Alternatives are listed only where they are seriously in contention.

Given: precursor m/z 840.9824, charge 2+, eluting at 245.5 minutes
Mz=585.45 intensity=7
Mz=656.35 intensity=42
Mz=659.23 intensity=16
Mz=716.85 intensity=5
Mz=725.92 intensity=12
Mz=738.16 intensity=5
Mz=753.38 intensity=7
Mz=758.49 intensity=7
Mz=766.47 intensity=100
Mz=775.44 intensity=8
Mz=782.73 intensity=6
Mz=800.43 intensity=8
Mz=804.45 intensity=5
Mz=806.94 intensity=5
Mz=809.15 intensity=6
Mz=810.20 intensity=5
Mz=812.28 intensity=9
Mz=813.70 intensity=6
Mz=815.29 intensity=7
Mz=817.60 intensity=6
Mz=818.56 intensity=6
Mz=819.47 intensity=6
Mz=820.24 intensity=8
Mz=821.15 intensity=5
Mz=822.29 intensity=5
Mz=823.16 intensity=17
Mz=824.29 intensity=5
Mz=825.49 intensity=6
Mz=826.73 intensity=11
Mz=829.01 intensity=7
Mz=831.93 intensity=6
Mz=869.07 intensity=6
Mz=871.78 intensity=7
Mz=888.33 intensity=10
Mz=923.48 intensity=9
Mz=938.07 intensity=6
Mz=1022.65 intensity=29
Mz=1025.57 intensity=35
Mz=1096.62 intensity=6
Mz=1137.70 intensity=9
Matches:
  (tmt)-ELLAPGIVDPDTVL, 99%
Mods: a TMT 6/10/11-plex tag on the N-terminus; Chemical formula: C74[13C]4H130N15[15N]O24; Theoretical neutral mass: 1679.9548 Da; Precursor mass error: -2.7 ppm; Explained intensity: 35%; Bond coverage: 6 of 13; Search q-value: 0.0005; Protein: Serpin B6 (Serpinb6a, A0ABK0LM84); Precursor neutral mass: 1679.950 Da; Cleavage: one end was not made by the enzyme
Ion assignments: 585.45 = b3, 656.35 = b4, 659.23 = y6, 753.38 = b5, 758.49 = y7, 923.48 = b7, 1022.65 = b8, 1025.57 = y10, 1096.62 = y11, 1137.70 = b9

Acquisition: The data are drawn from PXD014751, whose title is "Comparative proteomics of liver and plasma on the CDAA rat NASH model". Organism(s): Rattus norvegicus. The sample: strain: Han Wistar (RjHan:WI); time: 12 weeks on diet; diet: CDAA and CSAA animals mixed in one TMT plex. Proteolysis: trypsin. Instrument used: Orbitrap Fusion Lumos. Fragmentation used: CID. Fragment masses are of low resolution, good to about 0.5 m/z.